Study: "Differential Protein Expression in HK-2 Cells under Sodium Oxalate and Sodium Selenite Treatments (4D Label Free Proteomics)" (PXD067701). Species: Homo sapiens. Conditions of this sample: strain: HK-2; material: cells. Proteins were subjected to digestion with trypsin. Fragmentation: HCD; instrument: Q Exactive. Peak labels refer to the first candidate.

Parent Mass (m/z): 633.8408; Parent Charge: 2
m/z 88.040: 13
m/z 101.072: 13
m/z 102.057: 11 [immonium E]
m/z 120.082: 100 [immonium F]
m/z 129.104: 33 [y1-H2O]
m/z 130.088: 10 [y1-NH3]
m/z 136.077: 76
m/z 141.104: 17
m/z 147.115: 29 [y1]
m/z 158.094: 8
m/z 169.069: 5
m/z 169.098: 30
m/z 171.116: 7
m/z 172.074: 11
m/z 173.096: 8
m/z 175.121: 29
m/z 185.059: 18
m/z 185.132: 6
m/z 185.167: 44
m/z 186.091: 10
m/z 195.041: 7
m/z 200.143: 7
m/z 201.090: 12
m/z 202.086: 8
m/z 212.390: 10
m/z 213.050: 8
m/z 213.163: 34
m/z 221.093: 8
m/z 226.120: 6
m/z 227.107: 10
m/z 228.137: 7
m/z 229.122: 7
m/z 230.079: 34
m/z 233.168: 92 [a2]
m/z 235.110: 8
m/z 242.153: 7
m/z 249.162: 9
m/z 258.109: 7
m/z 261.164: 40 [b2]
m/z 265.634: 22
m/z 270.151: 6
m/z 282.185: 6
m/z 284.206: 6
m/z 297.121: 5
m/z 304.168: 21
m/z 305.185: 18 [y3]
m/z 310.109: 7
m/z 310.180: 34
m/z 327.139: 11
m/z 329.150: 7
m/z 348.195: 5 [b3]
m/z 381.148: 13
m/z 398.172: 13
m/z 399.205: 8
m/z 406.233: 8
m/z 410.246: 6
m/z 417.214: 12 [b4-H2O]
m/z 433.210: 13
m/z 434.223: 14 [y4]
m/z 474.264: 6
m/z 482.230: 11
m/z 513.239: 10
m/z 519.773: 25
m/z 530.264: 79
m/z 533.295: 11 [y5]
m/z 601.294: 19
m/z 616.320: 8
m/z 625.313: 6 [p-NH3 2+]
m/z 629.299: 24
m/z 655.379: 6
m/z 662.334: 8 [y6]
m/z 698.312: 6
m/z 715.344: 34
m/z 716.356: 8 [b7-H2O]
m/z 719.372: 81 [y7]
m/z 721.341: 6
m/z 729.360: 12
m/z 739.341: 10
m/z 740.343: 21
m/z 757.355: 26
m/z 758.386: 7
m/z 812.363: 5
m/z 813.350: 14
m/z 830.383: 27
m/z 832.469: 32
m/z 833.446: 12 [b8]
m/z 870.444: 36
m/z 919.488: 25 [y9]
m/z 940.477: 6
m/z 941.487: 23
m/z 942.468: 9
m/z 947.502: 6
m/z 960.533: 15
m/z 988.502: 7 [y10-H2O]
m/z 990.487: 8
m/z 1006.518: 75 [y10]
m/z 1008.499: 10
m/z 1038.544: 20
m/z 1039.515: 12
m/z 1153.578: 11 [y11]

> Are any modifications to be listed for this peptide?
No, nothing to report.

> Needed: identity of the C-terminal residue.
Lysine (K).

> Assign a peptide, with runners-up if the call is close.
LFSSIGEVESAK 0.99

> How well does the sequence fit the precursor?
Computed m/z 633.8324, giving +13.2 ppm error.

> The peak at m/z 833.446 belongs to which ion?
It is b8 at m/z 833.446: the first 8 residues (LFSSIGEV), charge 1+.

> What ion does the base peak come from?
m/z 120.082 is identified as immonium F, representing the immonium ion of phenylalanine.

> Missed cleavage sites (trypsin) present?
None.